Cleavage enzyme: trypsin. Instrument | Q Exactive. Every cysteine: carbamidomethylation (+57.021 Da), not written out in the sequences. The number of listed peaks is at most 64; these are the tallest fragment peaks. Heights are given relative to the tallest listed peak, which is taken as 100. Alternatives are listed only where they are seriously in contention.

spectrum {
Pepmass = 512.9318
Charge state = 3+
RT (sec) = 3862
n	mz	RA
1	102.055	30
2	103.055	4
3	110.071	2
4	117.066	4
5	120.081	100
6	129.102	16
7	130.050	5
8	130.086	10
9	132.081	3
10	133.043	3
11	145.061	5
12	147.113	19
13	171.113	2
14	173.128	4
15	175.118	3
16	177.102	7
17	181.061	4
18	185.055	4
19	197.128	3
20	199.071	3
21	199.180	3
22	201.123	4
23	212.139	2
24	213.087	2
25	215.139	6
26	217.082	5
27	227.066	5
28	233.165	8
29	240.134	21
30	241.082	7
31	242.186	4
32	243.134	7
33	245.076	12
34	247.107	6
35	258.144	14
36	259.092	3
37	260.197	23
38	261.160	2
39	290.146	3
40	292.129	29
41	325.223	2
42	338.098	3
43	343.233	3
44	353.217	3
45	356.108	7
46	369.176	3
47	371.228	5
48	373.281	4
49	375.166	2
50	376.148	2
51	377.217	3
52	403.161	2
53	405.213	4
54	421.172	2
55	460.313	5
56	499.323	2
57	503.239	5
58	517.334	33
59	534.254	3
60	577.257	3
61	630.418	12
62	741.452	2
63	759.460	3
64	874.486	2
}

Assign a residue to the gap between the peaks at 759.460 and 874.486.
The peaks are 115.026 apart, matching aspartate (D) with residue mass 115.027.

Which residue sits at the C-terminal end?
Lysine (K).

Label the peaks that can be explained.
immonium E at 102.055 | a2 at 117.066 | immonium F at 120.081 | y1-18 at 129.102 | y1-17 at 130.086 | b2 at 145.061 | y1 at 147.113 | int(LG) at 171.113 | int(SI-28) at 173.128 | int(SI) at 201.123 | int(IE-28) at 215.139 | int(ED-28) at 217.082 | int(ED-18) at 227.066 | int(FI-28) at 233.165 | int(LGS-18) at 240.134 | int(EE-18) at 241.082 | y2-18 at 242.186 | int(IE) at 243.134 | int(ED) at 245.076 | int(LGS) at 258.144 | int(EE) at 259.092 | y2 at 260.197 | int(FI) at 261.160 | b3 at 292.129 | y7-18^2+ at 371.228 | y3 at 373.281 | a4 at 377.217 | b4 at 405.213 | y4 at 460.313 | y5-18 at 499.323 | y5 at 517.334 | b5 at 534.254 | y6 at 630.418 | y7-18 at 741.452 | y7 at 759.460 | y8 at 874.486

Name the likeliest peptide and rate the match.
SGFIEEDELGSILK (99%)